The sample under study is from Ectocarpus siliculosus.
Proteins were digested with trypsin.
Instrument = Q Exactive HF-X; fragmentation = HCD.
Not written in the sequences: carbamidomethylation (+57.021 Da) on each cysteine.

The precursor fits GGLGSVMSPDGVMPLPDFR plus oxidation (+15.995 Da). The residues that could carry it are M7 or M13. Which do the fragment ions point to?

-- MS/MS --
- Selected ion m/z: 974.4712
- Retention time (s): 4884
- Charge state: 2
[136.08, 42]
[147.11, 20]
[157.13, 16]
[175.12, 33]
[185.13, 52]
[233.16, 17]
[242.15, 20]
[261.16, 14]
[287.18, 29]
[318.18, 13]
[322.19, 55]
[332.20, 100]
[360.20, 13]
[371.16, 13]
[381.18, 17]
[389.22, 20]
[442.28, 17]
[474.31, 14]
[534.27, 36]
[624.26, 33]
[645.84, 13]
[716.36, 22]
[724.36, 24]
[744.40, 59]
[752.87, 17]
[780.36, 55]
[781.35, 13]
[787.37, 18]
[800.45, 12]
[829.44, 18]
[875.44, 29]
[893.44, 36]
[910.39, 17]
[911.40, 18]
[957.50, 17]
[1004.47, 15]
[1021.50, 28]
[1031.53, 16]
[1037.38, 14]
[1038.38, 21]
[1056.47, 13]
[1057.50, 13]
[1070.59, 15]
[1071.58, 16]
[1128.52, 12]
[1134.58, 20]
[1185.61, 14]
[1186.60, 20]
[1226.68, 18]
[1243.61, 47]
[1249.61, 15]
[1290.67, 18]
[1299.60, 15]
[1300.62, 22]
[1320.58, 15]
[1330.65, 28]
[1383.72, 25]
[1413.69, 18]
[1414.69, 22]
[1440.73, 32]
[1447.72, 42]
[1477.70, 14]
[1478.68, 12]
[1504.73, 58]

Checked against y(7) at 875.44, y(11) at 1243.61 and y(12) at 1330.65: M7 fits, no fit for M13. The modification is located at M7, i.e. GGLGSVM[Oxidation]SPDGVMPLPDFR.

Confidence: 99%
What each peak is: 175.12 [y(1)]; 322.19 [y(2)]; 534.27 [y(4)]; 744.40 [y(6)]; 875.44 [y(7)]; 1031.53 [y(9)]; 1243.61 [y(11)]; 1330.65 [y(12)]; 1413.69 [y(13)-CH4SO]; 1414.69 [y(13)-CH4SO M+1]
Looks chimeric with: ALFLGPTDIQLGVNESM[Oxidation]K (2+), giving 147.11 [y(1)]; 185.13 [b(2)]; 332.20 [b(3)]; 381.18 [y(3)]; 624.26 [y(5)]; 780.36 [y(7)]; 893.44 [y(8)]; 1021.50 [y(9)]; 1134.58 [y(10)]; 1226.68 [b(12)]; 1249.61 [y(11)]; 1447.72 [y(13)]; 1504.73 [y(14)]